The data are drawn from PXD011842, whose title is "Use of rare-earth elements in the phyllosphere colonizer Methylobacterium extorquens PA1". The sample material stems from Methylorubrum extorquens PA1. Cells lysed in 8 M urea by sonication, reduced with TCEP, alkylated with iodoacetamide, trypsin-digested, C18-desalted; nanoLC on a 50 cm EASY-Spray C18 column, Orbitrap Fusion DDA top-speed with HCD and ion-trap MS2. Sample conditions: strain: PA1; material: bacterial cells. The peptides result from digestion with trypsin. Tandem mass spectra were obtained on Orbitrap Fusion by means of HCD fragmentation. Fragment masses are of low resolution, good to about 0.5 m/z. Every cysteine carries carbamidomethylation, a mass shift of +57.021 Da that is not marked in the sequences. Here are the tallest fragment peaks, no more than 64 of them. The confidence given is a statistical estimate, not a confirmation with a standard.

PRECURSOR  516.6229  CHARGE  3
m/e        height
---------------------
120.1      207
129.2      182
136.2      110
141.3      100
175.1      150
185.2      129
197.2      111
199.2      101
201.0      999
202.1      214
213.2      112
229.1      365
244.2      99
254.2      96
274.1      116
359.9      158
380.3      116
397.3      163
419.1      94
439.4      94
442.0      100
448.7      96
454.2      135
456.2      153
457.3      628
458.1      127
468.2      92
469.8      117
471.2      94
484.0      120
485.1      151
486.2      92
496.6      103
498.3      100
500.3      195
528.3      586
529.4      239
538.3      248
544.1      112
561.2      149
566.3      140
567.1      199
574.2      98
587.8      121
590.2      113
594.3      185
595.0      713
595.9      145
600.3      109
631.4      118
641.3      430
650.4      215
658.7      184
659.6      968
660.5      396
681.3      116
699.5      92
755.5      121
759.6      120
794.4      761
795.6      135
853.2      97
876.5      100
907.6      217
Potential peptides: {"HITEIAELIAPQGR": 0.70, "HLTEIAELIAPQGR": 0.30}
I/L variants: identical fragment masses.
Annotation, assuming the first: 175.1 y(1); 229.1 y(4)++; 454.2 b(8)++; 457.3 y(4); 458.1 y(4) M+1; 528.3 y(5); 529.4 y(5) M+1; 566.3 a(5); 594.3 b(5); 595.0 b(11)++; 641.3 y(6); 794.4 b(7); 795.6 b(7) M+1